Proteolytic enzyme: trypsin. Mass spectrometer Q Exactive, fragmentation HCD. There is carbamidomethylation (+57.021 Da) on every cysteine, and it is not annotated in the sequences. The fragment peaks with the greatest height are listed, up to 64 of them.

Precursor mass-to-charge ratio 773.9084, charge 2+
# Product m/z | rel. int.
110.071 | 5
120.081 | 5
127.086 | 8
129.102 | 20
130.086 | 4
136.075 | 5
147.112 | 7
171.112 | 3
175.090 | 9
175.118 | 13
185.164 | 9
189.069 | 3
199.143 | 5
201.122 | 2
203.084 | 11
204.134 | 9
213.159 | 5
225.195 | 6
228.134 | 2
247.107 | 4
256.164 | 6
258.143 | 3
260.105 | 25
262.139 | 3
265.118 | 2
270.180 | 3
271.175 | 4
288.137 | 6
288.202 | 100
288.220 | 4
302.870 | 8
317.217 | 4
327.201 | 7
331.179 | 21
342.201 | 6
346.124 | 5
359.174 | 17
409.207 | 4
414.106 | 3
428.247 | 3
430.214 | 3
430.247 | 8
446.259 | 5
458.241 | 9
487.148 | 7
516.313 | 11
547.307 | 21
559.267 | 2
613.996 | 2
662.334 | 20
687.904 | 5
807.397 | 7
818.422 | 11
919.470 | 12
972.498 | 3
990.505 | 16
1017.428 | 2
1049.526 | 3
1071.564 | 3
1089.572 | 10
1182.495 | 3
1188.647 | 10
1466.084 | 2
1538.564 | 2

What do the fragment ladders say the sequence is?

The uncharged mass of the precursor at m/z 773.9084 (2+) is 1545.802 Da.

The y series goes from the C-terminus, and its starting value is water plus a proton (19.018):
y1 147.112: +128.094 = K
y2 204.134: +57.022 = G
y3 317.217: +113.083 = L/I
y4 446.259: +129.042 = E
y5 547.307: +101.048 = T
y6 662.334: +115.027 = perhaps D
y? 818.422: +156.088 = a mass that would fit R, or G + V
y? 919.470: +101.048 = T
y? 990.505: +71.035 = A
y? 1089.572: +99.067 = V
y? 1188.647: +99.075 = V
From the last y ion to the whole peptide (MH+): 358.16 = a stretch of undetermined residues

From the N-terminus, the b series, with one proton (1.007) as its origin:
b2 203.084: +202.077 = a mass that would fit A + M, or D + S, or T + T
b3 260.105: +57.021 = G
b4 359.174: +99.069 = V
b5 458.241: +99.067 = V

These singly charged ions give only part of the sequence: (202.077 Da)GVVVAT(156.088 Da)(115.027 Da)TELGK. Read L as L or I.

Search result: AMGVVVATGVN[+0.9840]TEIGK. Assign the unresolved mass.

AM weighs 202.078, for the gap of 202.077.
GV weighs 156.090, for the gap of 156.088.
N[+0.9840] weighs 115.027, for the gap of 115.027.
Total: 1545.807 Da calculated, 1545.802 Da from the precursor.

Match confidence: almost certain
Identified fragments: 147.112 is y1, 204.134 is y2, 317.217 is y3, 446.259 is y4, 547.307 is y5, 662.334 is y6, 818.422 is y8, 919.470 is y9, 990.505 is y10, 1089.572 is y11, 1188.647 is y12, 203.084 is b2, 260.105 is b3, 359.174 is b4, 458.241 is b5, 129.102 is y1-18, 130.086 is y1-17, 428.247 is y4-18, 972.498 is y10-18, 1071.564 is y11-18, 175.090 is a2, 331.179 is a4, 430.247 is a5, 256.164 is int. GVV, 258.143 is int. TGV, 270.180 is int. VVA, 288.137 is int. MGV, 346.124 is int. N[+0.9840]TE